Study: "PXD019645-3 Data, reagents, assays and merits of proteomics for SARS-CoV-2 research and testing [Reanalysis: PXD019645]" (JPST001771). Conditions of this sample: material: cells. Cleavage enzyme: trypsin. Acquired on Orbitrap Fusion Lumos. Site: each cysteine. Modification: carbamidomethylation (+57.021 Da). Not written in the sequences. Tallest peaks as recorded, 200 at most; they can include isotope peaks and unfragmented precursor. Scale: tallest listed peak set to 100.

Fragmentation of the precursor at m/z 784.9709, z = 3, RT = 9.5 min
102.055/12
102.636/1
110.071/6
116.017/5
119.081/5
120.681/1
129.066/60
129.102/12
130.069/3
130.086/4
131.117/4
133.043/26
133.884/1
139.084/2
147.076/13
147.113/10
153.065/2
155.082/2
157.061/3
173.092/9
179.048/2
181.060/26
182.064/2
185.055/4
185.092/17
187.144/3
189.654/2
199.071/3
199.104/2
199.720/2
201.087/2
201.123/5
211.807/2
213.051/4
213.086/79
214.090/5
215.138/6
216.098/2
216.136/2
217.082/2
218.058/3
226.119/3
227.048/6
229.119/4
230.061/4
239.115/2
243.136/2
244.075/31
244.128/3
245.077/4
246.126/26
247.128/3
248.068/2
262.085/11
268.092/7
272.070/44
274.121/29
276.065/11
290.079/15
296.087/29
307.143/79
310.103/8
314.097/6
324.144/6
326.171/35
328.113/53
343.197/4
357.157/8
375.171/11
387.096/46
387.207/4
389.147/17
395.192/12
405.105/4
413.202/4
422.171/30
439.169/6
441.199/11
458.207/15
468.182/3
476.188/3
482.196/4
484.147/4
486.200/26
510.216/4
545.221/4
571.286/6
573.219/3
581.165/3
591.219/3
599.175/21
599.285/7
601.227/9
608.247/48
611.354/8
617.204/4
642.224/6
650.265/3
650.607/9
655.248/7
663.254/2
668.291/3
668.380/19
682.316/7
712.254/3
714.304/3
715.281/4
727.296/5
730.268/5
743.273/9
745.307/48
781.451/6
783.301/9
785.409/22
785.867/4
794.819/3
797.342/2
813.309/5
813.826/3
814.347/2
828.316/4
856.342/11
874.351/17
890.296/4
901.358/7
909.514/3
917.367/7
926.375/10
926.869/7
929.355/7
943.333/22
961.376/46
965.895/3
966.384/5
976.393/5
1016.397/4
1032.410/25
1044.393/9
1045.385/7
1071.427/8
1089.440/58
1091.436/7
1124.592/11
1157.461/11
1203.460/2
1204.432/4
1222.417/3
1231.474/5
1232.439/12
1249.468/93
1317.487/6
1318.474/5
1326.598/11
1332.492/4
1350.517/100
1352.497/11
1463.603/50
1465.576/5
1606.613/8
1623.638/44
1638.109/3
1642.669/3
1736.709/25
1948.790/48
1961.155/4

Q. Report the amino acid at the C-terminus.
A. Lysine (K).

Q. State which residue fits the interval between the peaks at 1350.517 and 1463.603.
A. Difference 113.086, in line with leucine or isoleucine (L/I) (residue mass 113.084).

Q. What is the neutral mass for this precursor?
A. 2351.891 Da, obtained as 3 × (m/z − 1.00728).

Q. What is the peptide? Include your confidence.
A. ECDPDLCLTCGASEHWDCK
Chance of being right: 99%
Not ruled out: none

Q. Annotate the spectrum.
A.
m/z 102.055: a1
m/z 110.071: H immonium
m/z 129.066: internal GA
m/z 129.102: y1-H2O
m/z 130.069: internal GA isotope
m/z 130.086: y1-NH3
m/z 133.043: C(cam) immonium
m/z 147.113: y1
m/z 185.092: internal DP-CO
m/z 187.144: internal LT-CO
m/z 199.071: internal SE-H2O
m/z 201.123: internal DL-CO
m/z 213.086: internal DP
m/z 214.090: internal DP isotope
m/z 215.138: internal LT
m/z 216.098: internal GAS
m/z 217.082: internal SE
m/z 218.058: internal CG
m/z 229.119: internal DL
m/z 246.126: internal LC-CO
m/z 247.128: internal LC-CO isotope
m/z 248.068: internal CD-CO
m/z 262.085: a2
m/z 272.070: b2-H2O
m/z 274.121: internal LC
m/z 276.065: internal CD
m/z 290.079: b2
m/z 307.143: y2
m/z 324.144: internal HW
m/z 326.171: internal PDL
m/z 328.113: internal DPD
m/z 357.157: internal CLT-H2O
m/z 375.171: internal CLT
m/z 387.096: b3-H2O
m/z 387.207: internal LCL
m/z 389.147: internal DLC
m/z 405.105: b3
m/z 422.171: y3
m/z 439.169: internal HWD
m/z 441.199: internal DPDL
m/z 484.147: b4-H2O
m/z 486.200: internal PDLC
m/z 545.221: y9++
m/z 591.219: y4-NH3
m/z 599.175: b5-H2O
m/z 599.285: internal PDLCL
m/z 608.247: y4
m/z 650.265: y16+++
m/z 712.254: b6-H2O
m/z 727.296: y5-H2O
m/z 730.268: b6
m/z 745.307: y5
m/z 856.342: y6-H2O
m/z 874.351: y6
m/z 890.296: b7
m/z 917.367: y15-H2O++
m/z 926.375: y15++
m/z 926.869: y15++ isotope
m/z 961.376: y7
m/z 965.895: y16-H2O++
m/z 966.384: b16++
m/z 1032.410: y8
m/z 1071.427: y9-H2O
m/z 1089.440: y9
m/z 1231.474: y10-H2O
m/z 1232.439: y10-NH3
m/z 1249.468: y10
m/z 1332.492: y11-H2O
m/z 1350.517: y11
m/z 1463.603: y12
m/z 1606.613: y13-NH3
m/z 1623.638: y13
m/z 1736.709: y14
m/z 1948.790: y16